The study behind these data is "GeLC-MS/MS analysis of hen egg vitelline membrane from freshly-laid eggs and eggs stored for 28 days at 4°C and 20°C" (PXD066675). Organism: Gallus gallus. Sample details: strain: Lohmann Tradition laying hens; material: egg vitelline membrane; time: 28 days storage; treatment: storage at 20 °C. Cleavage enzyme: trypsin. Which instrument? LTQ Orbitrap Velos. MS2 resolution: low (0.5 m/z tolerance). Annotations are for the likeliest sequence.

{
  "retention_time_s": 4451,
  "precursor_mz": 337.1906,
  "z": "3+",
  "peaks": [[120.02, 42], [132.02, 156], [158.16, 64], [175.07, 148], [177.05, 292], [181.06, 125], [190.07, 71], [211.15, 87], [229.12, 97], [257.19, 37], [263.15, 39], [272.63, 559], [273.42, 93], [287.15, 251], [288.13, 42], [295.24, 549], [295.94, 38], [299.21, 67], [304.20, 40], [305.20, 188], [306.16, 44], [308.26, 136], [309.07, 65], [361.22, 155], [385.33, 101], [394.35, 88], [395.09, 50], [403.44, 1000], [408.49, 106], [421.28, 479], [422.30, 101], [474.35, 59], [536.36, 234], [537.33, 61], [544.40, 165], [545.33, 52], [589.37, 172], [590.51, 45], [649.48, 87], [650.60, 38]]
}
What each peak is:
mz,ion
120.02,immonium F
158.16,y1-NH3+
175.07,y1+
177.05,a1+
181.06,b2++
211.15,y3++
295.24,b4++
304.20,y2-H2O+
305.20,y2-NH3+
361.22,b2+
394.35,y6-H2O++
403.44,y6++
421.28,y3+
422.30,y3+ 13C
474.35,b3+
536.36,y4+
537.33,y4+ 13C
589.37,b4+
590.51,b4+ 13C
649.48,y5+
650.60,y5+ 13C
First choice: (cam)-FRIDVFR
P(correct): 0.85
Chemical formula: C47H72N14O11
Precursor error: -0.5 ppm
Backbone bonds with an ion: 5 of 6
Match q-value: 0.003
Protein: Zona pellucida sperm-binding protein 3 (ZP3, P79762)
Protein positions: 276-282